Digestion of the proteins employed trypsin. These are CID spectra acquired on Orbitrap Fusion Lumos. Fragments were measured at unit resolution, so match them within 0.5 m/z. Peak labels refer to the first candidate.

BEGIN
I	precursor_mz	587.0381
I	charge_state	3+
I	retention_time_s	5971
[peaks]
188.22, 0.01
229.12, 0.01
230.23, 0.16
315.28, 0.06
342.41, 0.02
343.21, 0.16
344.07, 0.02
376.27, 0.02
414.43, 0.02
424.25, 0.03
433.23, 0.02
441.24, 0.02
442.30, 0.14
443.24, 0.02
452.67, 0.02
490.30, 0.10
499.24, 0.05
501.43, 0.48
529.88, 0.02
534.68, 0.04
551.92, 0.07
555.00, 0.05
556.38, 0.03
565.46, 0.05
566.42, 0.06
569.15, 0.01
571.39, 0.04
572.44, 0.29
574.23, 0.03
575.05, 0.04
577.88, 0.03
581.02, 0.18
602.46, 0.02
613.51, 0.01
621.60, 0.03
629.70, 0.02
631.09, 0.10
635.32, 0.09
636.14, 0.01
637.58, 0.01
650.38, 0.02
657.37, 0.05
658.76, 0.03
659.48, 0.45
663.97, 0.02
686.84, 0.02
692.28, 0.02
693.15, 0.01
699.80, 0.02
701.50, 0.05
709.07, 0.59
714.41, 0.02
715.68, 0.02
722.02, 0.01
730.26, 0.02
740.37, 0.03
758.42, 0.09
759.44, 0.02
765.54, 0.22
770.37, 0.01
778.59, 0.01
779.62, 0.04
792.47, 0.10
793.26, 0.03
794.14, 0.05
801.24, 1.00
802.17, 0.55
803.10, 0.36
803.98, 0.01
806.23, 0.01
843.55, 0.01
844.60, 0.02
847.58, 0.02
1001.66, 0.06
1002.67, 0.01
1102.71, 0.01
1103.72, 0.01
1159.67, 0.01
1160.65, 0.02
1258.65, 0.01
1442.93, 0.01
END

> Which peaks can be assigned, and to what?
315.28 [a1] | 343.21 [b1] | 414.43 [a2] | 442.30 [b2] | 443.24 [b2 isotope] | 490.30 [y3] | 499.24 [b3] | 501.43 [y6²⁺] | 551.92 [y7²⁺] | 556.38 [b4] | 581.02 [p-H2O³⁺] | 602.46 [y8²⁺] | 631.09 [y9²⁺] | 635.32 [b9²⁺] | 650.38 [y10-H2O²⁺] | 657.37 [b5] | 659.48 [y10²⁺] | 663.97 [b10²⁺] | 692.28 [b11²⁺] | 709.07 [y11²⁺] | 740.37 [b6-H2O] | 758.42 [b6] | 759.44 [b6 isotope] | 1001.66 [y6] | 1002.67 [y6 isotope] | 1102.71 [y7]

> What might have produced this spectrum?
1) (+229.16)-LVGGTTPGK(+229.16)GGK(+229.16) (confidence 0.99)

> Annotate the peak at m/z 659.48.
The ion at m/z 659.48 is y10²⁺, corresponding to the last 10 residues (GGTTPGKGGK), charge 2+.